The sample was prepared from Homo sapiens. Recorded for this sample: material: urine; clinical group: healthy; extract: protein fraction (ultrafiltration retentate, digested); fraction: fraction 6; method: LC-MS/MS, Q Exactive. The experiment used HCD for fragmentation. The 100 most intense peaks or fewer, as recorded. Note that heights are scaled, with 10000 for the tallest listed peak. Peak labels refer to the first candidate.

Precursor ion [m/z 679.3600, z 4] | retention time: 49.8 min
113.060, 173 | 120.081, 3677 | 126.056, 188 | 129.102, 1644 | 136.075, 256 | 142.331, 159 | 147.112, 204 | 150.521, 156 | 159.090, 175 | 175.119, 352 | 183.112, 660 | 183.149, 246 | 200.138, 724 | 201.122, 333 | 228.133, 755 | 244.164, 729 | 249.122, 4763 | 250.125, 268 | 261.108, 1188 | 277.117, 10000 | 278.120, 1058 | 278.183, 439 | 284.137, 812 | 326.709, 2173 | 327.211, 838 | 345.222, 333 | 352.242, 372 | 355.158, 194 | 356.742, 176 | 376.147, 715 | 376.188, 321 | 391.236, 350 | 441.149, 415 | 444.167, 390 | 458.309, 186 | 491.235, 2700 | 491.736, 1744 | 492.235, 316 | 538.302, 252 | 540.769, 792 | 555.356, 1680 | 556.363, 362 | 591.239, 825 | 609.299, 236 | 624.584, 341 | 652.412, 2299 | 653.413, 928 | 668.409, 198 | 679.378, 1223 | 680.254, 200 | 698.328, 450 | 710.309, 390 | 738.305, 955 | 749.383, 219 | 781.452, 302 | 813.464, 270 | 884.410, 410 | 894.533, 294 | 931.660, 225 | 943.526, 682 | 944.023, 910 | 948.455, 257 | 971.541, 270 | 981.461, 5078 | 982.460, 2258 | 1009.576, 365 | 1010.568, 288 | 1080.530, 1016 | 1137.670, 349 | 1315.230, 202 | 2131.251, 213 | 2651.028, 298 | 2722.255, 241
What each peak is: 175.12 is y1 | 345.22 is y3 | 458.31 is y4 | 555.36 is y5 | 278.18 is y5^2 | 652.41 is y6 | 326.71 is y6^2 | 781.45 is y7 | 391.24 is y7^2 | 894.53 is y8 | 1009.58 is y9 | 1137.67 is y10 | 813.46 is y14^2 | 943.53 is y16^2 | 228.13 is b2 | 327.21 is y3-H2O | 609.30 is b6-H2O | 200.14 is a2 | 376.15 is int PYD | 749.38 is int PYDIFL | 120.08 is immonium F | 136.08 is immonium Y | 556.36 is y5+i | 653.41 is y6+i | 944.02 is y16^2+i
Candidates: {"QVLDGNSNPYDIFLKDLEPPIVAR isolated at M+1": "moderate, 80%", "QVLDGNSN[+0.9840]PYDIFLKDLEPPIVAR": "very weak, 10%"}
Source protein: Discoidin domain-containing receptor 2 (DDR2, Q16832) | Taxon: Homo sapiens
Likely also present: FEVPWC[+57.0215]FFPK, charge 2, m/z 678.83; its peaks: 147.11 is y1 | 244.16 is y2 | 277.12 is b2 | 376.19 is b3 | 538.30 is y4 | 698.33 is y5 | 884.41 is y6 | 981.46 is y7 | 1080.53 is y8